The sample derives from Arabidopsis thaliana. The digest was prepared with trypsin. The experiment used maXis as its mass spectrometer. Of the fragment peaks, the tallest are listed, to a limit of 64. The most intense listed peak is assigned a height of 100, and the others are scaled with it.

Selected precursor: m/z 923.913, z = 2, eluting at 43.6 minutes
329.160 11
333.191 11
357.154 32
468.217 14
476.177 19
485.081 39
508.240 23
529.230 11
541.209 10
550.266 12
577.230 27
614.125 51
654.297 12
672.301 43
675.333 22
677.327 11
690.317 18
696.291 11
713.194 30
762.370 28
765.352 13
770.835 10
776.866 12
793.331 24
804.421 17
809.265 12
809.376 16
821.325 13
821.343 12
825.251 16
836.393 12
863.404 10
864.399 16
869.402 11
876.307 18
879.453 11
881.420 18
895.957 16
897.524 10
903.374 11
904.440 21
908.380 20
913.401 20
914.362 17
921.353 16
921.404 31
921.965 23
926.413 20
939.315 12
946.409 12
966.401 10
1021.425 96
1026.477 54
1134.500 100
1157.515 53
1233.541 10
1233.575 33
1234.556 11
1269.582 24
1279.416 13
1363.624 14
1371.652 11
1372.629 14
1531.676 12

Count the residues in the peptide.
It has 17 residues.

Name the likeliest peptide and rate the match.
SDIC(cam)TIMYTSGTTGDPK (99%)

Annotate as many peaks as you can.
| m/z | ion |
|---|---|
| 675.333 | y7 |
| 762.370 | y8 |
| 863.404 | y9 |
| 1026.477 | y10 |
| 1157.515 | y11 |
| 1371.652 | y13 |
| 1531.676 | y14 |
| 476.177 | b4 |
| 577.230 | b5 |
| 690.317 | b6 |
| 821.343 | b7 |
| 677.327 | y13-H2O++ |
| 672.301 | b6-H2O |
| 966.401 | b8-H2O |

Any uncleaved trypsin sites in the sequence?
No missed sites.

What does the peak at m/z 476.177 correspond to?
The ion b4 gives the peak at m/z 476.177; it corresponds to the first 4 residues (SDIC), charge 1+.

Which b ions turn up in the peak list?
b4, b5, b6 and b7.

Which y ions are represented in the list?
y7, y8, y9, y10, y11, y13 and y14.